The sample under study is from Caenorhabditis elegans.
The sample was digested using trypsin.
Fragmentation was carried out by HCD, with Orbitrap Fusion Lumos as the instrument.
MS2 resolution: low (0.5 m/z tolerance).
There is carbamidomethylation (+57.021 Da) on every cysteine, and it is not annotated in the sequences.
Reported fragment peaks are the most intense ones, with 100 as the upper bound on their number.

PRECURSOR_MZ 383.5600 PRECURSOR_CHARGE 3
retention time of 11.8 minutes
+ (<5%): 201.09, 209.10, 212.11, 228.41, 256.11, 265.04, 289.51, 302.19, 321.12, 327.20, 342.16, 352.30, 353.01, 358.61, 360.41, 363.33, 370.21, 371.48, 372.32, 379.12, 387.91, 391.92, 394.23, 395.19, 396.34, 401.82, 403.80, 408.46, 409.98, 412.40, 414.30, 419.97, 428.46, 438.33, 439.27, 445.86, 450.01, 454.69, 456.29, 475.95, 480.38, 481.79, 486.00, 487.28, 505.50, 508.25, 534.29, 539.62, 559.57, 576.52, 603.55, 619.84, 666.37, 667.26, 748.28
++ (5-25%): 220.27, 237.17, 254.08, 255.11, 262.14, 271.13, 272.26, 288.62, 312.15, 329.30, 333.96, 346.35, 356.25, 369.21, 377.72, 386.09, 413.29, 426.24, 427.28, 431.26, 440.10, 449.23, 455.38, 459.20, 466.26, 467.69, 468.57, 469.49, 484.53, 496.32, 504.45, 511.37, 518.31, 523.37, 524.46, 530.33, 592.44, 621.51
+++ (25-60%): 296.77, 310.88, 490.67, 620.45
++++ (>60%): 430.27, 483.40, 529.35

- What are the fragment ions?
  y2 +PR (272.26) | y3 +G (329.30) | y4 +T (430.27) | y5 +V (529.35) | y6++ +H (333.96) | y9++ +RIV (518.31) | b2 +NR (271.13) | b4 +IV (483.40) | b5 +H (620.45) | b5++ (310.88) | y4-NH3 (413.29) | y5-H2O (511.37) | a4 (455.38) | precursor-H2O+++ (377.72) | y4-NH3 13C (414.30) | y4 13C (431.26) | b4 13C (484.53) | y5 13C (530.33) | b5 13C (621.51)

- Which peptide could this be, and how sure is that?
  NRIVHVTGPR
Chance of being right: 99%